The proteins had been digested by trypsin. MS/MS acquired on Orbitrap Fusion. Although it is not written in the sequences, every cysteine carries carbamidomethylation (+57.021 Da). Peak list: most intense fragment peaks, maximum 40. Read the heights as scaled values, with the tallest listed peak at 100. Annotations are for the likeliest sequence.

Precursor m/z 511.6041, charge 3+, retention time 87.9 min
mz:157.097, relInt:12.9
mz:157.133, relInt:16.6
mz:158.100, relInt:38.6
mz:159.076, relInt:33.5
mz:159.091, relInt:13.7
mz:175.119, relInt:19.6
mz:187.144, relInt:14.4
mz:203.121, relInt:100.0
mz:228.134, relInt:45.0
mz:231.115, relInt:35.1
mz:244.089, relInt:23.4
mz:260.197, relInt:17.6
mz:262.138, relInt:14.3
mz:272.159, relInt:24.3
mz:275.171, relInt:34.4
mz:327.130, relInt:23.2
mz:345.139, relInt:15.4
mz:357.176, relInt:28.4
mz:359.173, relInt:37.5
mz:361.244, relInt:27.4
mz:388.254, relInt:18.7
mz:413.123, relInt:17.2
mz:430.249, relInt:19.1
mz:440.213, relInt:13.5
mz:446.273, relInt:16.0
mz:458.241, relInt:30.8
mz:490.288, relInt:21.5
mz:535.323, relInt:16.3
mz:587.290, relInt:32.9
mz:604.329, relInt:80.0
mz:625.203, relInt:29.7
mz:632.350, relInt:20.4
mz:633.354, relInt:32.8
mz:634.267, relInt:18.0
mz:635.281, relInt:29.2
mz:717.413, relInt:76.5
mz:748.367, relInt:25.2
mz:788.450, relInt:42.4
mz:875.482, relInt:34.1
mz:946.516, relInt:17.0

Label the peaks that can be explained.
157.097: int GV
159.076: int AS
203.121: a2
228.134: int LN
231.115: b2
260.197: y2
272.159: int SAL
327.130: int NET-H2O
345.139: int NET
357.176: int LNE
359.173: b4
361.244: y3
430.249: a5
458.241: b5
490.288: y4
587.290: b6
604.329: y5
717.413: y6
788.450: y7
875.482: y8
946.516: y9

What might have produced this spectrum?
MVAGVEASALNETLK
Est. probability: 0.99

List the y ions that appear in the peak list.
y2, y3, y4, y5, y6, y7, y8 and y9.

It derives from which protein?
Mucin-associated surface protein (SPO1855, Q5LSB3, Ruegeria pomeroyi), residues 183 to 197.

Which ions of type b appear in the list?
b2, b4, b5 and b6.

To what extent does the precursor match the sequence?
The computed m/z is 511.6045; the error is therefore -0.7 ppm.